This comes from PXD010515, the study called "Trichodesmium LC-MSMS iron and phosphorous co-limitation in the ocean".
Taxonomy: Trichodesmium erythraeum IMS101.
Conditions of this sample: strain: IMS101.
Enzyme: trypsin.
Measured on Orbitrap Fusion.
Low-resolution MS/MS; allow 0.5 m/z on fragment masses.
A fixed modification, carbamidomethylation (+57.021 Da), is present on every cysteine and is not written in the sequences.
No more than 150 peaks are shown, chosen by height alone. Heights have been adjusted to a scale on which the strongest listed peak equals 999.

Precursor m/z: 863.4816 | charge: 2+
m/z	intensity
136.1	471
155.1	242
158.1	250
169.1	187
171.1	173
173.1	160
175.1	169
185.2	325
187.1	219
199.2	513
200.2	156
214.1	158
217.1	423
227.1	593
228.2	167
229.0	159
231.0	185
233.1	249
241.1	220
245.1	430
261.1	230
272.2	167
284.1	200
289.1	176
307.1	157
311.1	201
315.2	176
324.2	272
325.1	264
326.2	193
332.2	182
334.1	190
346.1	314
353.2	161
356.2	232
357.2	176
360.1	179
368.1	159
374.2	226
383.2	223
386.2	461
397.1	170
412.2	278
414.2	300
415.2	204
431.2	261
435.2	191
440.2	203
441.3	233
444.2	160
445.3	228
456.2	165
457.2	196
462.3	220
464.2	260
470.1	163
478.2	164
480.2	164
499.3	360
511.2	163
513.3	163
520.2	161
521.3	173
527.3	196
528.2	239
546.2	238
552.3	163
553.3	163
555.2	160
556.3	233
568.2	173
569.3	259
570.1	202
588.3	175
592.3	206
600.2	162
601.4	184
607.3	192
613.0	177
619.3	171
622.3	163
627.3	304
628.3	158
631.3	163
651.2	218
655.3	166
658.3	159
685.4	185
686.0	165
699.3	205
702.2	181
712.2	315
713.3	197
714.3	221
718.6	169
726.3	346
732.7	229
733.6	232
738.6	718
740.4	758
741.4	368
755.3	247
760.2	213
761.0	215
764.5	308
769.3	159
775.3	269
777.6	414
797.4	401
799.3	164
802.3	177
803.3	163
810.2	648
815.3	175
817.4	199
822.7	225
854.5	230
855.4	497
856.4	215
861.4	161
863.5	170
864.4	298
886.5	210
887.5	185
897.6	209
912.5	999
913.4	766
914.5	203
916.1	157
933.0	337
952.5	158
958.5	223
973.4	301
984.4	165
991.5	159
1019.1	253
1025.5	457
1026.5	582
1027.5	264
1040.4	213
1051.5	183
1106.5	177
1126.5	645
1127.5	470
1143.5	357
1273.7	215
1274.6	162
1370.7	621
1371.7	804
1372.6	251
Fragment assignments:
y1 175.1
a2 199.2
b2 227.1
y2 289.1
b3 356.2
y3-H2O 368.1
y3 386.2
b4-H2O 435.2
y4 499.3
b5 600.2
y5 627.3
y5 M+1 628.3
y6 740.4
y6 M+1 741.4
parent-H2O^2 854.5
y7 855.4
y7 M+1 856.4
y8 912.5
y9 1025.5
y10 1126.5
y10 M+1 1127.5
y11 1273.7
y11 M+1 1274.6
y12 1370.7
Candidate peptides:
#1 ILEPFTLGDLQLPNR (99%)
Calculated monoisotopic mass: 1724.9461 Da
Matched intensity: 24%
Protein: NADH:flavin oxidoreductase/NADH oxidase (Tery_3133, Q10ZR1)
Protein positions: 6-20
Observed mass: 1724.949 Da
Order not shown by the fragments: none